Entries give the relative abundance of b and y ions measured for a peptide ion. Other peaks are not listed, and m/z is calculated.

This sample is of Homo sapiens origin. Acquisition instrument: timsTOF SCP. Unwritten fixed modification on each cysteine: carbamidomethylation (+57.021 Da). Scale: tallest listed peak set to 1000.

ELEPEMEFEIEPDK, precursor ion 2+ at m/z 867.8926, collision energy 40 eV
243.134,214 <b2>
262.140,124 <y2>
359.193,1000 <y3>
372.177,774 <b3>
488.235,438 <y4>
598.272,226 <b5>
601.319,180 <y5>
729.312,226 <b6>
730.362,257 <y6>
858.355,72 <b7>
877.430,337 <y7>
1005.423,232 <b8>
1006.473,224 <y8>
1134.466,101 <b9>
1137.513,95 <y9>
1247.550,196 <b10>
1266.556,102 <y10>
1363.609,205 <y11>
1376.593,39 <b11>
1492.651,74 <y12>

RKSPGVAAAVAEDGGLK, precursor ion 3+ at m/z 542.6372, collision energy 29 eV
384.230,552 <b8++>
419.748,688 <b9++>
489.267,701 <y5>
618.309,513 <y6>
689.346,1000 <y7>
767.452,468 <b8>
788.415,591 <y8>
838.489,214 <b9>
859.452,559 <y9>

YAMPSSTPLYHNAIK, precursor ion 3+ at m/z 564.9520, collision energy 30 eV
235.108,351 <b2>
366.148,322 <b3>
445.277,274 <y4>
478.272,697 <y8++>
550.233,327 <b5>
572.311,101 <y10++>
582.336,289 <y5>
615.828,952 <y11++>
664.354,1000 <y12++>
729.874,385 <y13++>
745.399,495 <y6>
858.483,385 <y7>
955.536,769 <y8>
1056.584,250 <y9>
1143.616,351 <y10>
1230.648,240 <y11>